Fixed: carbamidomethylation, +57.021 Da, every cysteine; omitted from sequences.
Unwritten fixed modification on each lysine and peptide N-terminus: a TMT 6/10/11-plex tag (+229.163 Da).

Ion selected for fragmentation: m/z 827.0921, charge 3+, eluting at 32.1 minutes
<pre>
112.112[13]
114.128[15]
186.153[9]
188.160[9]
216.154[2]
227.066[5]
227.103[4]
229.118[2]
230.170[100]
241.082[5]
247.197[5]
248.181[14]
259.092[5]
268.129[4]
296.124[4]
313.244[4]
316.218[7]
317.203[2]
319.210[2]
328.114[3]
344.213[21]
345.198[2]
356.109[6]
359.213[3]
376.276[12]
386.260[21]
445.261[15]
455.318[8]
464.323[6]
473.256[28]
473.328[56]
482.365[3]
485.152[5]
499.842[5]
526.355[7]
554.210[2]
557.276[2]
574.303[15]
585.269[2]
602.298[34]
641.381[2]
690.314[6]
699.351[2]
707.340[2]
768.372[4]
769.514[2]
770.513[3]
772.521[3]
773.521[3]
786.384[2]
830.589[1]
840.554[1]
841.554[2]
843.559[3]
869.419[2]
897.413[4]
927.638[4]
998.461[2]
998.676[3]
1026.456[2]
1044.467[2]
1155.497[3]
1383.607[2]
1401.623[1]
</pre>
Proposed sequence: NEEPS(ph)EEEIDAPKPK
Posterior probability: 0.99
Other candidates: none
Modified residues: phosphorylation on S5 | Calculated mass: 2478.2500 Da | Precursor error: +1.8 ppm | Cleavages seen: 9 of 14 | From protein: Nucleolar RNA helicase 2 (DDX21, Q9NR30) | Residues: 117-131 | Order not shown by the fragments: S5-D10
Identified fragments: 230.170 intact tag | 473.328 y2 | 602.298 b3 | 473.256 b2 | 344.213 b1 | 445.261 a2 | 574.303 a3 | 376.276 y1 | 455.318 y2-H2O | 526.355 int. APK | 316.218 a1 | 464.323 y4²⁺ | 259.092 int. EE | 499.842 y5²⁺ | 241.082 int. EE-H2O | 768.372 b5-H3PO4 | 927.638 y4 | 897.413 b6-H3PO4 | 227.103 int. EP | 1155.497 b8-H3PO4 | 998.676 y5 | 1026.456 b7-H3PO4 | 229.118 int. ID | 699.351 b4 | 1383.607 b10-H3PO4 | 585.269 b3-NH3 | 641.381 int. DAPK | 830.589 y3

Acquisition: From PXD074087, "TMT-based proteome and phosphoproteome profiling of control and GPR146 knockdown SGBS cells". Origin (species): Homo sapiens. The study asks how the orphan receptor GPR146 shapes protein abundance and phosphorylation signalling in human SGBS preadipocytes. Control and GPR146 knockdown cells (three replicates each) were multiplexed with TMT6plex and analysed as total proteome input and as TiO2-enriched phosphopeptides, each fractionated by high-pH reversed phase. Sample details: strain: SGBS; material: preadipocyte cells; extract: TiO2-enriched phosphopeptides; multiplexed conditions: control and GPR146 knockdown, 3 replicates each. Cleavage enzyme: trypsin. How were the spectra acquired? On Orbitrap Fusion Lumos, using HCD.